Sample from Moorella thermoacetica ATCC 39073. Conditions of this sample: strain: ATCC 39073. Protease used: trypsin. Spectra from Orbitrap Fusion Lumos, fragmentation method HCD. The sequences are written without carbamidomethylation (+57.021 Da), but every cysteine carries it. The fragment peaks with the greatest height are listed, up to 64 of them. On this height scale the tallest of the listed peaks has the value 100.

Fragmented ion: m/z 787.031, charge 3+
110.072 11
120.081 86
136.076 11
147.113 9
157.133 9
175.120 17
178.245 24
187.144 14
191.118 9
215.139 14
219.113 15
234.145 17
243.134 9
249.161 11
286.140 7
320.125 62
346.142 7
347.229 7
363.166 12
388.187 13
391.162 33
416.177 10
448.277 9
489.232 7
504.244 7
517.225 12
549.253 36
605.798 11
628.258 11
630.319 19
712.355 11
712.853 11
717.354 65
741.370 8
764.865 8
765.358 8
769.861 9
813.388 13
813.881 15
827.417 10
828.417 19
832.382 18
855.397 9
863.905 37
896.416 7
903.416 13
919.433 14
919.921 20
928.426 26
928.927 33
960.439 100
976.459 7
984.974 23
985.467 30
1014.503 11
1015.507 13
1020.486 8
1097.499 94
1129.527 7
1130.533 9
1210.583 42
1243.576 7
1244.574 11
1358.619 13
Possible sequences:
  GDFALETSDNVIHGADSPASAER - high
Elemental formula: C98H151N29O39 | Explained intensity: 75% | Backbone bonds with an ion: 15 of 22 | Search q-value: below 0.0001 | Measured neutral mass: 2358.071 Da
Interpreted peaks: 175.120 -> y1, 630.319 -> y6, 717.354 -> y7, 832.382 -> y8, 903.416 -> y9, 960.439 -> y10, 1097.499 -> y11, 549.253 -> y11^2+, 1210.583 -> y12, 605.798 -> y12^2+, 712.355 -> y14^2+, 769.861 -> y15^2+, 813.388 -> y16^2+, 863.905 -> y17^2+, 928.426 -> y18^2+, 984.974 -> y19^2+, 1020.486 -> y20^2+, 320.125 -> b3, 391.162 -> b4, 504.244 -> b5, 855.397 -> y17-NH3^2+, 919.921 -> y18-NH3^2+, 976.459 -> y19-NH3^2+, 1244.574 -> b12-H2O, 363.166 -> a4, 191.118 -> internal FA-CO, 215.139 -> internal LE-CO, 219.113 -> internal FA, 243.134 -> internal LE, 416.177 -> internal SDNV, 110.072 -> H immonium, 120.081 -> F immonium, 712.853 -> y14^2+ 13C, 928.927 -> y18^2+ 13C, 985.467 -> y19^2+ 13C